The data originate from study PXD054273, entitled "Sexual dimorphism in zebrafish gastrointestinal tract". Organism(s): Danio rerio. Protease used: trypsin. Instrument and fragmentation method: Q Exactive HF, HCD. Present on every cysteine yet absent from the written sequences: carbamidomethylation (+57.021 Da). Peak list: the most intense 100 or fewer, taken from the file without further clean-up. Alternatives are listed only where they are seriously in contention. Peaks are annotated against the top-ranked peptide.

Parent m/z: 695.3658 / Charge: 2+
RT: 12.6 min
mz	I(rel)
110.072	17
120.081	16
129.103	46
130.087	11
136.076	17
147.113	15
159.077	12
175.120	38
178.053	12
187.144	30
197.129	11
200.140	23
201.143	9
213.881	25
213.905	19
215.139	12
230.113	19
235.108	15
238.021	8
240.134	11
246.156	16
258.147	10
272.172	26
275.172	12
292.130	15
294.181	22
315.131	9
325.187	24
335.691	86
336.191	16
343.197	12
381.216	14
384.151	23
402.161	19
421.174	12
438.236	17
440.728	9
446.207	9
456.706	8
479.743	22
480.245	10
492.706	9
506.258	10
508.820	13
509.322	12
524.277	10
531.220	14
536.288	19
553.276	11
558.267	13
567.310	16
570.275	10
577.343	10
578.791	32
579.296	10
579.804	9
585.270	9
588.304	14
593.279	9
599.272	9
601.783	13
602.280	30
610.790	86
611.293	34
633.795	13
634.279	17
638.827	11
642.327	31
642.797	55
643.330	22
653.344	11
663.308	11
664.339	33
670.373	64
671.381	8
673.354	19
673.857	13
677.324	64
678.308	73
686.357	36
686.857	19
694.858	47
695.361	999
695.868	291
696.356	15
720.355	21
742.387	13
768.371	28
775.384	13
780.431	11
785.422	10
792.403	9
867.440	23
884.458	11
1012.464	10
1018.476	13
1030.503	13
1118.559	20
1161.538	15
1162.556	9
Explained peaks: 175.12 is y(1), 272.17 is y(2), 670.37 is y(6), 335.69 is y(6)^2, 884.46 is y(8), 524.28 is y(9)^2, 588.30 is y(10)^2, 638.83 is y(11)^2, 215.14 is b(2), 343.20 is b(3), 506.26 is b(4), 720.36 is b(6), 1118.56 is b(10), 653.34 is y(6)-17, 768.37 is y(7)-17, 867.44 is y(8)-17, 1030.50 is y(9)-17, 197.13 is b(2)-18, 325.19 is b(3)-18, 187.14 is a(2), 686.36 is precursor-18^2, 695.36 is precursor^2, 136.08 is imm Y, 336.19 is y(6)^2+i, 671.38 is y(6)+i, 686.86 is precursor-18^2+i, 695.87 is precursor^2+i
Candidate: LTQYVDGQGRPR - 99%
Formula: C59H96N20O19
Monoisotopic mass: 1388.7161 Da
Precursor mass error: +0.7 ppm
Matched intensity: 58%
Protein: calcium/calmodulin-dependent protein kinase (camk2b1, A0A8M9Q3H8)
Location: 649-660
Taxon: Danio rerio